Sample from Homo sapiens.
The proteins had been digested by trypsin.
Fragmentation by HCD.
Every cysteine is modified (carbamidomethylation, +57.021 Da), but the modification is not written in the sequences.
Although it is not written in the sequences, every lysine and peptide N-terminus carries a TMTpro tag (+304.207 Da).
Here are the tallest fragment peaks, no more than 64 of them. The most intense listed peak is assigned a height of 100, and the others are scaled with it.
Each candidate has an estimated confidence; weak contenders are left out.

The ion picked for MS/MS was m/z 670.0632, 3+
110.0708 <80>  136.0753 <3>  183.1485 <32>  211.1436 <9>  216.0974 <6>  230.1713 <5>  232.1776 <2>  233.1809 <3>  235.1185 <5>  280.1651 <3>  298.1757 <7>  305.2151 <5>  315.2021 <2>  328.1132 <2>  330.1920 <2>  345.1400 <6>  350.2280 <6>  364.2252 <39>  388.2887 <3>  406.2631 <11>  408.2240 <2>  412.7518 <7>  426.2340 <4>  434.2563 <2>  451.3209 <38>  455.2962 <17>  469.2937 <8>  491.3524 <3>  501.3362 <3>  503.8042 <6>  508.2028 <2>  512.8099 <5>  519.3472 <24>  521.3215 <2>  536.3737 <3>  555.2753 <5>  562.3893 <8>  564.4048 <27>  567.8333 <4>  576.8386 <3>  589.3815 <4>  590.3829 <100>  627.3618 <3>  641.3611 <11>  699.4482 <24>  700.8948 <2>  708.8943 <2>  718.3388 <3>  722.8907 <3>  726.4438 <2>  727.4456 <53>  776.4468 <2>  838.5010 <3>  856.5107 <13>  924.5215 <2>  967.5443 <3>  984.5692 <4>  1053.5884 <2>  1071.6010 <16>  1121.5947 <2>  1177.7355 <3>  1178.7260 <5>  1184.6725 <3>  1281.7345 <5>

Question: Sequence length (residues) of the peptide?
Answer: The peptide is 12 residues long.

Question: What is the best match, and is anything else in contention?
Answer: {"TLAHPISQEYLK": "99%"}

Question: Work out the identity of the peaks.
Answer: 110.0708 = imm. H, 136.0753 = imm. Y, 183.1485 = internal PI-CO, 211.1436 = internal PI, 216.0974 = internal SQ, 235.1185 = internal HP, 280.1651 = internal PIS-H2O, 298.1757 = internal PIS, 305.2151 = cleaved tag, 345.1400 = internal SQE, 364.2252 = b4++, 406.2631 = b1, 412.7518 = b5++, 426.2340 = internal PISQ, 451.3209 = y1, 469.2937 = b6++, 491.3524 = a2, 501.3362 = b2-H2O, 503.8042 = b7-H2O++, 508.2028 = internal SQEY, 512.8099 = b7++, 519.3472 = b2, 555.2753 = internal PISQE, 562.3893 = a3, 564.4048 = y2, 567.8333 = b8-H2O++, 576.8386 = b8++, 590.3829 = b3, 641.3611 = b9++, 699.4482 = a4, 700.8948 = y9-H2O++, 718.3388 = internal PISQEY, 722.8907 = b10++, 727.4456 = b4, 838.5010 = y4-H2O, 856.5107 = y4, 967.5443 = y5-NH3, 984.5692 = y5, 1053.5884 = y6-H2O, 1071.6010 = y6

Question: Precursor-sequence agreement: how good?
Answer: The error is +1.4 ppm, given a calculated m/z of 670.0623.

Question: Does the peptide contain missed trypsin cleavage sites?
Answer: No missed cleavages.

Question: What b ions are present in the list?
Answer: b1, b2, b3, b4, b5, b6, b7, b8, b9 and b10.

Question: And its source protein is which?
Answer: Conserved oligomeric Golgi complex subunit 1 (COG1, Q8WTW3), residues 337 to 348.